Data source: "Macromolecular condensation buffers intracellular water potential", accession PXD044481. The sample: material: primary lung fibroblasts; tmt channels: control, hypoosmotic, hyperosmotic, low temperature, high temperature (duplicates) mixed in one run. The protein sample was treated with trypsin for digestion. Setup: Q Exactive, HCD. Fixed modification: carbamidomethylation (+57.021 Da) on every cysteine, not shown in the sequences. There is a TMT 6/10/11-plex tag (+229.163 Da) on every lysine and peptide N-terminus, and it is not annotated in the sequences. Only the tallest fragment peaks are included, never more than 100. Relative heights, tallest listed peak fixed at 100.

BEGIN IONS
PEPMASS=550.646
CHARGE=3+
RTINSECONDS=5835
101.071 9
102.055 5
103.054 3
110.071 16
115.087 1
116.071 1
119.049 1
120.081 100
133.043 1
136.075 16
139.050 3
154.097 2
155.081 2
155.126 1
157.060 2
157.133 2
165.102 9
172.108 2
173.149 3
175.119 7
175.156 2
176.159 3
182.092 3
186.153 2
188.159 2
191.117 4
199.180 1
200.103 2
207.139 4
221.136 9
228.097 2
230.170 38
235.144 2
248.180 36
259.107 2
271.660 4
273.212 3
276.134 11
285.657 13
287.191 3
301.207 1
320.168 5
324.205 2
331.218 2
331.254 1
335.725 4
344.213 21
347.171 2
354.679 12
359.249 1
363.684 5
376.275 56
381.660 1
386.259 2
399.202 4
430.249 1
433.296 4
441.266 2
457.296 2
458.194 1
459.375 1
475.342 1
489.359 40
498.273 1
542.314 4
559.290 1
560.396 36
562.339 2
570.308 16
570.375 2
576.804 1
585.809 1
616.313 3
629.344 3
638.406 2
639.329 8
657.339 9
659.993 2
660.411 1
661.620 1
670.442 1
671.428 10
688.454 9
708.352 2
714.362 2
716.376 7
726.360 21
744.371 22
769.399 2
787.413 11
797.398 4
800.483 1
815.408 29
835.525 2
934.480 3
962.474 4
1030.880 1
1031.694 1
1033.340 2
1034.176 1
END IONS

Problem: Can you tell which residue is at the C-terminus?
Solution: That is lysine (K).

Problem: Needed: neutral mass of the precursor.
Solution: In daltons, 1648.916, from (m/z − 1.00728) × 3.

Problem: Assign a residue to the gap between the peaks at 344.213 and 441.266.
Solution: Subtraction gives 97.053, which matches the residue mass of proline (P) (97.053).

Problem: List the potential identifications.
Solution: GGPESSAFQALK
Confidence: 99%
Could also be: none in contention

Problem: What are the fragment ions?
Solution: immonium Q = 101.071, immonium E = 102.055, immonium F = 120.081, int. GP = 155.081, int. QA-28 = 172.108, int. QA = 200.103, cleaved tag = 230.170, int. FQ = 276.134, b1 = 287.191, b2 = 344.213, int. AFQ = 347.171, y1-17 = 359.249, y1 = 376.275, b3 = 441.266, y2 = 489.359, a4 = 542.314, y3 = 560.396, b4 = 570.308, a5 = 629.344, b5-18 = 639.329, b5 = 657.339, y4-18 = 670.442, y4-17 = 671.428, y4 = 688.454, a6 = 716.376, b6-18 = 726.360, b6 = 744.371, a7 = 787.413, b7-18 = 797.398, b7 = 815.408, y5 = 835.525, a8 = 934.480, b8 = 962.474

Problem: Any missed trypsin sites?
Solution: None were missed.

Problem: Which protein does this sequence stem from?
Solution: Interferon gamma inducible protein 47 (Ifi47, Q99M59), residues 380 to 391.